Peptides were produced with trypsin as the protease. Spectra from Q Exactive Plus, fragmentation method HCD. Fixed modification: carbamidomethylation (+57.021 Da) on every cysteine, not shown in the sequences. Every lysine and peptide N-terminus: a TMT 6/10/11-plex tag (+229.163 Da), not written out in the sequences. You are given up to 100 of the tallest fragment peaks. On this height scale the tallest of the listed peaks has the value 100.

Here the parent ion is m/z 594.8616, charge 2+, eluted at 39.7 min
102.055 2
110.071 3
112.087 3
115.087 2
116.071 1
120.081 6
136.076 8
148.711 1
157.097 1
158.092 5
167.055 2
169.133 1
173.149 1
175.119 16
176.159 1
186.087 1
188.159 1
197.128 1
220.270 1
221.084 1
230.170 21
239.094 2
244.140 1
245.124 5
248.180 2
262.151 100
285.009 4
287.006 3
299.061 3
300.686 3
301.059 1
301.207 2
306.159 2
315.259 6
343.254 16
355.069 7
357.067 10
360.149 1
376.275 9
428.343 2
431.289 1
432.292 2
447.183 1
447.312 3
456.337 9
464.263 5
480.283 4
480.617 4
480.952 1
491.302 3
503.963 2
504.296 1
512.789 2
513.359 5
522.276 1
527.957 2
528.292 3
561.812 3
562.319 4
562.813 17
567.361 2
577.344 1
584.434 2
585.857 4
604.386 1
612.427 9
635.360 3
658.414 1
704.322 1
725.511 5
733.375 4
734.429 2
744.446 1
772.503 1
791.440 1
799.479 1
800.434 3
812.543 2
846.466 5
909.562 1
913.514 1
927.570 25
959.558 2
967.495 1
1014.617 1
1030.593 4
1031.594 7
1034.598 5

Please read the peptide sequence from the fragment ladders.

In neutral form, the 2+ precursor at m/z 594.8616 has a mass of 1187.709 Da.

For the y series, read from the C-terminus and start from water plus a proton (19.018):
y1 175.119: +156.101 = R
y2 262.151: +87.032 = S
y 733.375: +471.224 = a gap (residues unknown)
y 846.466: +113.091 = L/I
From the last y ion to the whole peptide (MH+): 342.25 = L/I with the terminal +229.16

The b series goes from the N-terminus, and its starting value is a proton (1.007):
b1 343.254: +342.247 = L/I with the terminal +229.16
b2 456.337: +113.083 = L/I
b3 513.359: +57.022 = G
b4 612.427: +99.068 = V
b5 725.511: +113.084 = L/I
b6 812.543: +87.032 = S
b7 927.570: +115.027 = D
Gap from the last b ion to MH+ - H2O: 243.14 = possibly R + S

Matched to LIGVLSDSR, 1187.708 Da calc. The mass differences alone cannot distinguish L from I.

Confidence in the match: 99%
Matched peaks: 175.119 y1; 262.151 y2; 733.375 y7; 846.466 y8; 343.254 b1; 456.337 b2; 513.359 b3; 612.427 b4; 725.511 b5; 812.543 b6; 927.570 b7; 158.092 y1-NH3; 244.140 y2-H2O; 245.124 y2-NH3; 360.149 y3-NH3; 447.183 y4-NH3; 909.562 b7-H2O; 315.259 a1; 428.343 a2; 584.434 a4; 585.857 prec-H2O²⁺; 157.097 internal-GV; 112.087 Imm-R-NH3; 230.170 whole tag